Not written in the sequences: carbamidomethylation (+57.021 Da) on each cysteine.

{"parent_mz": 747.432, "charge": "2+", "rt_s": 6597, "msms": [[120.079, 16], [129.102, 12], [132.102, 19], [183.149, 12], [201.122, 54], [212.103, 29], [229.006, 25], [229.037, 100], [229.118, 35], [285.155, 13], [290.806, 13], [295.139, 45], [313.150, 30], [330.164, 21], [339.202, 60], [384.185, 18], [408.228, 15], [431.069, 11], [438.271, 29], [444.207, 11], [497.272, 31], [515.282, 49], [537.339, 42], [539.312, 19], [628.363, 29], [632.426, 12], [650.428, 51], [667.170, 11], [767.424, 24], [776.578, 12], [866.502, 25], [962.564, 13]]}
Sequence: DITPLQVVLPNTAL
Reliability: 0.90
Molecular formula: C68H116N16O21
Monoisotopic mass: 1492.8501 Da
Share of listed intensity explained: 59%
Bond coverage: 6 of 13
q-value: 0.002
From protein: Major vault protein (MVP, Q14764)
Position in protein: 108-121
Specificity: one end was not made by the enzyme
Matched peaks:
m/z 132.102: y1
m/z 201.122: a2
m/z 229.118: b2
m/z 295.139: int(PNT-H2O)
m/z 313.150: int(PNT)
m/z 330.164: b3
m/z 339.202: int(PLQ)
m/z 384.185: int(PNTA)
m/z 438.271: int(PLQV)
m/z 497.272: y5-H2O
m/z 515.282: y5
m/z 537.339: int(PLQVV)
m/z 628.363: y6
m/z 767.424: b7
m/z 866.502: b8
m/z 962.564: b9-NH3

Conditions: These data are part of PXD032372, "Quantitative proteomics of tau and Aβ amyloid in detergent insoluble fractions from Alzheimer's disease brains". The sample was prepared from Homo sapiens. The sample: material: frontal cortex; clinical group: Alzheimer's disease. The protease used was trypsin. The spectra come from Orbitrap Eclipse, and fragmentation was by HCD.